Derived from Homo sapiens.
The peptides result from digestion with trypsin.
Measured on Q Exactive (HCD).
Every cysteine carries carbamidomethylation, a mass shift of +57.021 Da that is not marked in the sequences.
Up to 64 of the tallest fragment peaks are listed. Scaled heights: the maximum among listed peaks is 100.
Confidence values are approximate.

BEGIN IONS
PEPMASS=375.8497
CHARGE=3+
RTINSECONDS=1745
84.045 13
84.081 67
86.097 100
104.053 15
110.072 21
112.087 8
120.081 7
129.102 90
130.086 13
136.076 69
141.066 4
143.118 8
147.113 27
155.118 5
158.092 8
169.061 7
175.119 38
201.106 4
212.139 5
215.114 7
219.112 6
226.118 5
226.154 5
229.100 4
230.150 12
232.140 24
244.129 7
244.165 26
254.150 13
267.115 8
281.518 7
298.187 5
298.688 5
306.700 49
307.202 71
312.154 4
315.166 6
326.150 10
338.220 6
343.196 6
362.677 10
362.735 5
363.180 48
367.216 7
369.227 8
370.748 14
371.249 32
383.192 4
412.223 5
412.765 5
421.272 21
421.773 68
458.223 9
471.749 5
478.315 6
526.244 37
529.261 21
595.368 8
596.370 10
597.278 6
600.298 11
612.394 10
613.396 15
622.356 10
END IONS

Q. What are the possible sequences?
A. KDVDAAYMGR [almost certain, 99%]

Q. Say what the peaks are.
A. 175.119 y1, 232.140 y2, 363.180 y3, 526.244 y4, 597.278 y5, 244.129 b2, 343.196 b3, 458.223 b4, 529.261 b5, 600.298 b6, 158.092 y1-NH3, 215.114 y2-NH3, 326.150 y6-NH3++, 226.118 b2-H2O, 84.081 K-NH3 immonium, 104.053 M immonium, 112.087 R-NH3 immonium, 136.076 Y immonium

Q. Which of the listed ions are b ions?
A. b2, b3, b4, b5 and b6.

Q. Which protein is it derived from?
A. Keratin, type II cytoskeletal 79 (KRT79, Q5XKE5), residues 253 to 262.